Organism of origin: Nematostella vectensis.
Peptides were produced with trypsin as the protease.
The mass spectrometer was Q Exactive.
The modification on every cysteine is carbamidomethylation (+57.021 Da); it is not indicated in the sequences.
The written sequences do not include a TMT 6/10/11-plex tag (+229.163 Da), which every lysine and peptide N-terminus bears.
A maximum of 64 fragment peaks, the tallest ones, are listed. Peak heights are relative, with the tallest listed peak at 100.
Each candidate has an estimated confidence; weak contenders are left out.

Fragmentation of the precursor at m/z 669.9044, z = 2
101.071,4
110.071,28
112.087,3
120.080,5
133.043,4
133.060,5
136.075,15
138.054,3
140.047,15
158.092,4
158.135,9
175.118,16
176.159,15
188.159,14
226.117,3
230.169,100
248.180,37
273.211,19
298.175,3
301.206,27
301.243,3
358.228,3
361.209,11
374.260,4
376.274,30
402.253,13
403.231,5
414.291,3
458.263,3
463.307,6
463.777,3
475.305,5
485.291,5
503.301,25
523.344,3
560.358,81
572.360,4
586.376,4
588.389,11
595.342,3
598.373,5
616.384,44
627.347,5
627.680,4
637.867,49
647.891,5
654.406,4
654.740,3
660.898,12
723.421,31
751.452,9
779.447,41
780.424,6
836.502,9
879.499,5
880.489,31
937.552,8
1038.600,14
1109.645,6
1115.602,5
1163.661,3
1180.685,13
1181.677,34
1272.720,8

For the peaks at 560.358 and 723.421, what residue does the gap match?
The gap amounts to 163.063; the matching residue is tyrosine (Y) at residue mass 163.063.

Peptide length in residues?
8 residues.

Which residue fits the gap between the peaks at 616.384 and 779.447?
With a residue mass of 163.063, tyrosine (Y) matches the gap of 163.063.

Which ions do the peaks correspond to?
230.169 (tag ion) | 560.358 (y3) | 616.384 (b4) | 779.447 (b5) | 723.421 (y4) | 376.274 (y1) | 301.206 (b1) | 503.301 (b3) | 273.211 (a1) | 136.075 (Y immonium) | 1038.600 (y7) | 402.253 (b2) | 660.898 (precursor-H2O++) | 588.389 (a4) | 751.452 (a5) | 836.502 (y5) | 937.552 (y6) | 463.307 (y2) | 598.373 (b4-H2O) | 475.305 (a3) | 485.291 (b3-H2O) | 374.260 (a2)

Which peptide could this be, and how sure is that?
ATTLYPSK - 0.99